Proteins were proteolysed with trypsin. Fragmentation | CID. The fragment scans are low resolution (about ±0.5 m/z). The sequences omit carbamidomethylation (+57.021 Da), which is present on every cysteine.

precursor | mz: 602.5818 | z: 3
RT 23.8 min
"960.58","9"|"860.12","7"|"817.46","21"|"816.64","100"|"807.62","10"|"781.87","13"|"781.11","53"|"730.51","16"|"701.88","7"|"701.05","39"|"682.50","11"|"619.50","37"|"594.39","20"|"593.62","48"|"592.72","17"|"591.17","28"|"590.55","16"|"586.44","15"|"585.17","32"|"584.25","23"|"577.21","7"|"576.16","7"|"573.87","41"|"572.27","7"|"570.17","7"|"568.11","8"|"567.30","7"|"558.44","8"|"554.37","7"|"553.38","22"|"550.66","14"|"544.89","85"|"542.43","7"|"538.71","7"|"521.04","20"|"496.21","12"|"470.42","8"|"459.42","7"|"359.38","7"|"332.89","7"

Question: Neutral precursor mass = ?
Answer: 1804.724 Da; that is (m/z − 1.00728) times 3.

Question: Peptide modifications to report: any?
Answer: No, there is none to report.

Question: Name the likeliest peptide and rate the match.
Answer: {"SSACYHCEEEGHLAR": "secure"}

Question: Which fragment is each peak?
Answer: 359.38 y3 | 496.21 y4 | 521.04 y12^3+ or b13^3+ | 544.89 y13^3+ or b14^3+ | 550.66 y9^2+ | 553.38 y5 | 554.37 y5 isotope | 573.87 y14^3+ | 619.50 y10^2+ | 682.50 y6 | 701.05 y11^2+ | 781.11 y12^2+ or b13^2+ | 807.62 b14-18^2+ or y13-18^2+ | 816.64 y13^2+ or b14^2+ | 860.12 y14^2+

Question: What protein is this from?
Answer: CCHC-type domain-containing protein (A0A8W8M8M9), residues 72 to 86 (shared; other genes: 1).